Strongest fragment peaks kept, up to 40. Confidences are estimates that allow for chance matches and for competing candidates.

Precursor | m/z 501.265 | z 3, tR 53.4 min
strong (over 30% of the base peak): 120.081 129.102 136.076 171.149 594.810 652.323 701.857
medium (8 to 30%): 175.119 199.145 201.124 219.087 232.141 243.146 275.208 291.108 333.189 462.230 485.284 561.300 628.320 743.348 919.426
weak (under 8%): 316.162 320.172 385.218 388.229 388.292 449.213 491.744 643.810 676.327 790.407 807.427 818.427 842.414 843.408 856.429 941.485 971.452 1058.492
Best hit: VVDIRGWDVETGR
Certainty: 99%
Runners-up: none found
Modifications: none | Formula: C65H104N20O21 | Theoretical neutral mass: 1500.7685 Da | Matched intensity: 61% | Bonds covered: 10 of 12 | Source protein: E3 ubiquitin-protein ligase MIB2 (Mib2, Q8R516) | Precursor neutral mass: 1500.773 Da
Annotated peaks: 175.119 y1 +R | 232.141 y2 +G | 333.189 y3 +T | 462.230 y4 +E | 561.300 y5 +V | 676.327 y6 +D | 919.426 y8 +GW | 594.810 y10 2+ +IR | 652.323 y11 2+ +D | 701.857 y12 2+ +V | 199.145 b2 +VV | 941.485 b8 | 316.162 y3-NH3 | 643.810 y11-NH3 2+ | 171.149 a2 | 385.218 internal-DIR

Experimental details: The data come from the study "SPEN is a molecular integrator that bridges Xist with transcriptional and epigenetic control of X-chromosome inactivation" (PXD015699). Sample species: Mus musculus. The sample: material: nuclear extract; extract: GFP-trap immunoprecipitate. The enzyme used for digestion was trypsin. Instrument: Q Exactive HF-X, HCD.